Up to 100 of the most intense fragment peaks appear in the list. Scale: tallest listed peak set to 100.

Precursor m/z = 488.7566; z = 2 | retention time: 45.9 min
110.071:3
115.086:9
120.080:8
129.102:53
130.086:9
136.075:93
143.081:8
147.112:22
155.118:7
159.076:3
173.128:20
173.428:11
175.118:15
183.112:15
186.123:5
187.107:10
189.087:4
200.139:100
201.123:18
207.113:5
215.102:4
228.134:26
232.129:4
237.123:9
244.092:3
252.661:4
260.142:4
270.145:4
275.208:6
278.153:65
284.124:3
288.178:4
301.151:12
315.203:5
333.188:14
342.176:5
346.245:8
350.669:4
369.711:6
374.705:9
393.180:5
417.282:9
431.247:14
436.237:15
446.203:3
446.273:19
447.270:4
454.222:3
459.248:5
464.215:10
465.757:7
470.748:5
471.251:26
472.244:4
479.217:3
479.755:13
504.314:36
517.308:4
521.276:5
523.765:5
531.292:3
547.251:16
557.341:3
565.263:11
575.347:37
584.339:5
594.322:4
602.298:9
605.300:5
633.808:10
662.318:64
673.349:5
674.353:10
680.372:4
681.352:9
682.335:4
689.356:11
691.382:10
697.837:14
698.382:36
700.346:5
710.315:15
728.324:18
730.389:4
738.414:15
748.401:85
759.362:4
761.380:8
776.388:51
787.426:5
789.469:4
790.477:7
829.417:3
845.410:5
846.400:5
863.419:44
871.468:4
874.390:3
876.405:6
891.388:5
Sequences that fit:
* ISSNELSAR [99%]
Modified residues: none; Chemical formula: C39H69N13O16; Backbone bonds with an ion: 6 of 8; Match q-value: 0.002; Observed mass: 975.499 Da
Assigned peaks: 173.128 a(2) | 175.118 y(1) | 183.112 b(2)-H2O | 201.123 b(2) | 270.145 b(3)-H2O | 333.188 y(3) | 446.273 y(4) | 479.755 precursor-H2O²⁺ | 689.356 y(6) | 759.362 y(7)-NH3 | 776.388 y(7) | 845.410 y(8)-H2O | 846.400 y(8)-NH3 | 863.419 y(8)

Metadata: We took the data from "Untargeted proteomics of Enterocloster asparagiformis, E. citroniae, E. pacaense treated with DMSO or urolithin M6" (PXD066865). Proteolysis was carried out with trypsin. Recorded on Orbitrap Fusion.